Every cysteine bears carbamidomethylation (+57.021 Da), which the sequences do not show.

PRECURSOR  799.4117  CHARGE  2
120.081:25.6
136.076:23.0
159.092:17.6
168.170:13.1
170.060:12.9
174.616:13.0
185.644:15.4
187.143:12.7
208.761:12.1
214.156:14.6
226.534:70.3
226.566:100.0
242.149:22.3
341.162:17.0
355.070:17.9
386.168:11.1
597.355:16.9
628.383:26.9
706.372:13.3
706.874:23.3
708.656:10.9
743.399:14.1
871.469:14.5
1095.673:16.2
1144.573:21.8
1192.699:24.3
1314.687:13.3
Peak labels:
* 628.383 = y6
* 743.399 = y7 +D
* 871.469 = y8 +Q
* 1144.573 = y10 +CL
* 1314.687 = y12 +GL
* 706.372 = y13++ +P
* 341.162 = b3 +WPG
* 159.092 = Imm-W
Proposed peptides: {"WPGLCLQDSPLGVR": "near certain"}
Formula: C71H112N20O20S; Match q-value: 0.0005; Observed mass: 1596.809 Da; Order not fixed by the main ion series: C5-L6, S9-R14

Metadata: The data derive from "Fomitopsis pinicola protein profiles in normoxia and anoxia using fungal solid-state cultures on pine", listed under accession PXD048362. The biological source of the sample is Fomitopsis pinicola. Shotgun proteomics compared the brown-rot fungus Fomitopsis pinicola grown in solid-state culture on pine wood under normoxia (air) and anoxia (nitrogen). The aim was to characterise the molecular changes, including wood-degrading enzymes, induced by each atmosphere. Protease: trypsin. Source instrument: Orbitrap Exploris 480.